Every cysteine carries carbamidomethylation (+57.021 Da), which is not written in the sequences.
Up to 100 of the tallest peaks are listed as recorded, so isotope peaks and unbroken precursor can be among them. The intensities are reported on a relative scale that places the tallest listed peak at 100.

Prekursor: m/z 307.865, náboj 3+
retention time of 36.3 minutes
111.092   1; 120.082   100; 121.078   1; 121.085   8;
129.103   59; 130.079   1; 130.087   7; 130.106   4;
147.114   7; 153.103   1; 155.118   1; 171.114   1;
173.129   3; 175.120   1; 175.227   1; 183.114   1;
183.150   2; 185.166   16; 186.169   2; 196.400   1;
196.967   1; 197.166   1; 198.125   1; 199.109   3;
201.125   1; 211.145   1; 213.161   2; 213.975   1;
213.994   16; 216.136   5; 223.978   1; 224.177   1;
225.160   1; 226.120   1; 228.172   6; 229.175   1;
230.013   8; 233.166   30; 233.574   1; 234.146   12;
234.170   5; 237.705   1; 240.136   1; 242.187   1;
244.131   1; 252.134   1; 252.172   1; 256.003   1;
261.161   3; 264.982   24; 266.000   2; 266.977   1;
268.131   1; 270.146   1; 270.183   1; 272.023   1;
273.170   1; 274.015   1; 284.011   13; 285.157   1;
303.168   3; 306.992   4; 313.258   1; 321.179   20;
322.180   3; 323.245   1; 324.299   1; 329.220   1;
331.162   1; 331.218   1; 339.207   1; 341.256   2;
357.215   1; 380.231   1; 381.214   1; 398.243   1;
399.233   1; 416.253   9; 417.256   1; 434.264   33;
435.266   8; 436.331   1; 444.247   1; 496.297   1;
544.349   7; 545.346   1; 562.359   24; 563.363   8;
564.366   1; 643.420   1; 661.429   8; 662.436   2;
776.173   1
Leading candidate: FIVKLSSK, 99%
Mods: none | Chemical formula: C44H76N10O11 | Calculated monoisotopic mass: 920.5695 Da | Intensity explained: 79% | Bond coverage: 6 of 7 | Source protein: Protein-glutamine gamma-glutamyltransferase 4 (TGM4, P49221) | Location: 662-669 | Organism: Homo sapiens | Observed mass: 920.573 Da | Stretches of unproven order: F1-I2
What each peak is: 120.082 is immonium F; 129.103 is y1-H2O; 434.264 is y4; 233.166 is a2; 562.359 is y5; 321.179 is y3; 185.166 is internal IV-CO; 234.146 is y2; 416.253 is y4-H2O; 563.363 is y5 iso1; 661.429 is y6; 121.085 is immonium F iso1; 435.266 is y4 iso1; 544.349 is y5-H2O; 130.087 is y1-NH3; 147.114 is y1; 228.172 is internal VK; 216.136 is y2-H2O; 234.170 is a2 iso1; 130.106 is y1-H2O iso1; 303.168 is y3-H2O; 261.161 is b2; 322.180 is y3 iso1; 173.129 is internal LS-CO; 213.161 is internal IV; 662.436 is y6 iso1; 341.256 is internal IVK; 186.169 is internal IV-CO iso1; 201.125 is internal LS; 242.187 is internal KL; 417.256 is y4-H2O iso1; 329.220 is internal KLS; 564.366 is y5 iso2; 643.420 is y6-H2O; 229.175 is internal VK iso1; 273.170 is y5-NH3^2; 183.114 is internal LS-H2O; 331.218 is y6^2

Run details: The sample material stems from Homo sapiens. The peptides result from digestion with trypsin. MS/MS fragmentation: HCD.